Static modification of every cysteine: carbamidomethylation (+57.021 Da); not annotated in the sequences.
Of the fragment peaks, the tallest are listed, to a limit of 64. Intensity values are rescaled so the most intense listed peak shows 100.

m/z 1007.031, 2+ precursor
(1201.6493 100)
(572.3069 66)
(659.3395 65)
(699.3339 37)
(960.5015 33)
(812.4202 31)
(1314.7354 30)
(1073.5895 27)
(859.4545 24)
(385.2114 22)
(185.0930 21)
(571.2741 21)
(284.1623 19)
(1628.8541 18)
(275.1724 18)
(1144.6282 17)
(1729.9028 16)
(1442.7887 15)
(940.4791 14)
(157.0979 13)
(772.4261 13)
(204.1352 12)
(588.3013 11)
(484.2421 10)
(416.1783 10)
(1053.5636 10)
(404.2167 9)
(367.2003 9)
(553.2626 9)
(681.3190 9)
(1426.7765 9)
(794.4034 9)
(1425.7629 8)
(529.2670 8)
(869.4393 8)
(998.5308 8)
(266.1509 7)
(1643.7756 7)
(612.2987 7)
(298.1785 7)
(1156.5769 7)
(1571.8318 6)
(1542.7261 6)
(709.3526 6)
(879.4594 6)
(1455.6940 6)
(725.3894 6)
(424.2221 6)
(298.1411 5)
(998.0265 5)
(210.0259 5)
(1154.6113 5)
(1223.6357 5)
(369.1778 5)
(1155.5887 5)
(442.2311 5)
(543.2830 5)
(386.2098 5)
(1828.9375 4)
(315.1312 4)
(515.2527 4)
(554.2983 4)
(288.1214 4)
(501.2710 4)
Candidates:
1) SPVTGEQIGALTSISPAEAGK - 99%
Monoisotopic mass: 2012.0426 Da
Matched intensity: 91%
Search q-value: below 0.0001
Measured neutral mass: 2012.047 Da
Residues whose order the peaks leave open: S1-P2, P16-A17, G20-K21
Peak labels: 204.14 -> y2, 275.17 -> y3, 404.22 -> y4, 572.31 -> y6, 659.34 -> y7, 772.43 -> y8, 859.45 -> y9, 960.50 -> y10, 1073.59 -> y11, 1144.63 -> y12, 1201.65 -> y13, 1314.74 -> y14, 1442.79 -> y15, 1571.83 -> y16, 1628.85 -> y17, 1729.90 -> y18, 185.09 -> b2, 284.16 -> b3, 385.21 -> b4, 442.23 -> b5, 571.27 -> b6, 699.33 -> b7, 812.42 -> b8, 869.44 -> b9, 940.48 -> b10, 1053.56 -> b11, 1154.61 -> b12, 386.21 -> y4-H2O, 554.30 -> y6-H2O, 1425.76 -> y15-NH3, 266.15 -> b3-H2O, 367.20 -> b4-H2O, 424.22 -> b5-H2O, 553.26 -> b6-H2O, 681.32 -> b7-H2O, 794.40 -> b8-H2O, 1223.64 -> b13-H2O, 157.10 -> a2, 543.28 -> a6, 998.03 -> prec-H2O^2, 998.53 -> prec-NH3^2, 288.12 -> int TGE, 298.14 -> int PAE, 298.18 -> int PVT, 315.13 -> int GEQ, 369.18 -> int PAEA, 416.18 -> int TGEQ, 484.24 -> int PVTGE, 612.30 -> int PVTGEQ, 1426.78 -> y15-NH3 13C

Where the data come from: Digestion protease: trypsin. The peptides were measured on Q Exactive.